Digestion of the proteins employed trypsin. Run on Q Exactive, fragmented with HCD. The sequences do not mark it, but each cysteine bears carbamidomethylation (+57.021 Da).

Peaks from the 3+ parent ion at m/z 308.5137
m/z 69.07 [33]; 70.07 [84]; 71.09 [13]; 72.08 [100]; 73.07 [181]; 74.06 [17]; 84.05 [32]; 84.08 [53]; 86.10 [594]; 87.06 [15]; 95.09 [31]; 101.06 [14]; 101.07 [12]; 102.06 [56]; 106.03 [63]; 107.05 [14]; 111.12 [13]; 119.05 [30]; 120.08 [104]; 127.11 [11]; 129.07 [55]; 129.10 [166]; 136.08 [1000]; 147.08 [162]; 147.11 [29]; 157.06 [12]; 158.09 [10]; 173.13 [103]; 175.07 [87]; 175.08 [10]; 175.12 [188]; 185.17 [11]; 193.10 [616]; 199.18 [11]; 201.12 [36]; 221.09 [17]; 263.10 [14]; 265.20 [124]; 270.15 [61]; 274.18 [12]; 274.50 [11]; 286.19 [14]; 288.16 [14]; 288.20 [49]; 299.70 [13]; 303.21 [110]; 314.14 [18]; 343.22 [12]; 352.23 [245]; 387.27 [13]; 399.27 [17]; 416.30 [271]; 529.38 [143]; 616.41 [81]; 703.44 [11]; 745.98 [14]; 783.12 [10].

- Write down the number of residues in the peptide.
  Number of residues: 8.

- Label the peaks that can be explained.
  175.12 y(1) +R; 303.21 y(2) +K; 416.30 y(3) +L; 529.38 y(4) +L; 265.20 y(4)^2; 616.41 y(5) +S; 703.44 y(6) +S; 352.23 y(6)^2; 221.09 b(2) +GY; 158.09 y(1)-NH3; 286.19 y(2)-NH3; 399.27 y(3)-NH3; 299.70 y(5)-H2O^2; 343.22 y(6)-H2O^2; 193.10 a(2); 147.08 int. SS-CO; 157.06 int. SS-H2O; 173.13 int. SL-CO; 175.07 int. SS; 201.12 int. SL; 270.15 int. SSL-H2O; 288.16 int. SSL; 84.08 Imm-K-NH3; 86.10 Imm-L/I; 136.08 Imm-Y

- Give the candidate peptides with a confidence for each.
  GYSSLLKR
Confidence: confident

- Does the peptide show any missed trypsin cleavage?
  Count: 1. Location: after K7.

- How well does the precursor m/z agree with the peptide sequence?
  With a calculated m/z of 308.5151, the error comes to -4.7 ppm.